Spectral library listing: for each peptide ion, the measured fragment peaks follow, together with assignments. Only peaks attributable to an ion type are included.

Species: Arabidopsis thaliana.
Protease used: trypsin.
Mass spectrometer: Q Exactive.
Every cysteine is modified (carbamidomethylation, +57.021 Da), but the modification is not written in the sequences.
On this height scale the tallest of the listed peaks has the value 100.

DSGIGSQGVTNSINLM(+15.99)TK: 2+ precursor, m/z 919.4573
129.103 13 y1-H2O
143.119 18 GI-CO internal
147.113 14 y1
171.113 11 GI internal
185.057 20 b2-H2O
216.099 11 SQ internal
242.078 76 b3-H2O
248.162 24 y2
258.146 8 SGI internal
260.089 56 b3
273.120 12 GSQ internal
330.142 11 GSQG internal
331.199 10 y3-CH4SO
345.178 42 a4
373.173 21 b4
395.199 48 y3
402.202 10 a5
412.183 13 b5-H2O
429.212 9 NSIN internal
430.195 20 b5
499.215 13 b6-H2O
508.284 26 y4
517.225 9 b6
558.329 22 y5-CH4SO
622.327 61 y5
627.279 16 b7-H2O
645.286 8 b7
684.293 10 b8-H2O
702.309 11 b8
735.414 18 y6
758.446 16 y7-CH4SO
783.361 12 b9-H2O
801.377 8 b9
822.446 31 y7
872.491 17 y8-CH4SO
936.484 38 y8
973.537 52 y9-CH4SO
1020.506 13 y9-NH3
1037.536 100 y9
1072.598 9 y10-CH4SO
1129.627 45 y11-CH4SO
1136.605 19 y10
1176.604 10 y11-NH3
1193.624 76 y11
1304.657 14 y12-NH3
1321.685 12 y12
1344.719 11 y13-CH4SO
1401.744 27 y14-CH4SO
1408.715 15 y13
1448.725 11 y14-NH3
1465.737 40 y14
How sure: very high

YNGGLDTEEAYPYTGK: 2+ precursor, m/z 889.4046
129.103 5 y1-H2O
130.087 2 y1-NH3
136.076 42 Imm-Y
147.113 4 y1
172.073 5 NG internal
186.125 2 y2-H2O
204.135 11 y2
217.083 2 DT internal
228.135 2 GGL internal
229.095 10 NGG internal
233.130 4 YP-CO internal
250.119 4 a2
261.088 6 b2-NH3
261.124 6 YP internal
278.115 13 b2
287.172 3 y3-H2O
305.183 25 y3
318.109 2 b3-NH3
335.137 5 b3
342.177 3 NGGL internal
343.163 4 GGLD internal
360.142 2 TEE internal
362.172 7 PYT internal
374.146 2 b4-H2O
375.131 7 b4-NH3
392.158 5 b4
419.194 2 PYTG internal
431.178 2 TEEA internal
468.248 7 y4
547.292 9 y5-H2O
565.301 100 y5
603.245 2 b6-NH3
710.359 3 y6-H2O
728.366 20 y6
799.406 11 y7
910.434 2 y8-H2O
928.446 12 y8
1039.479 2 y9-H2O
1057.493 9 y9
1158.535 11 y10
1255.558 3 y11-H2O
1273.564 17 y11
1386.648 4 y12
1443.673 3 y13
1500.693 7 y14
How sure: very high

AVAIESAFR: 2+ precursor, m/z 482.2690
120.082 14 Imm-F
143.119 83 a2
153.103 14 b2-H2O
157.134 27 AI-CO internal
158.093 4 y1-NH3
171.114 58 b2
175.120 19 y1
185.130 9 AI internal
215.140 3 IE-CO internal
242.151 28 b3
243.135 3 IE internal
270.110 1 ESA-H2O internal
288.122 1 ESA internal
305.162 8 y2-NH3
314.173 2 AIE internal
322.187 4 y2
376.199 2 y3-NH3
393.224 5 y3
463.237 3 y4-NH3
480.259 35 y4
591.289 8 y5-H2O
609.302 69 y5
722.387 36 y6
775.411 3 y7-H2O
793.424 100 y7
How sure: very high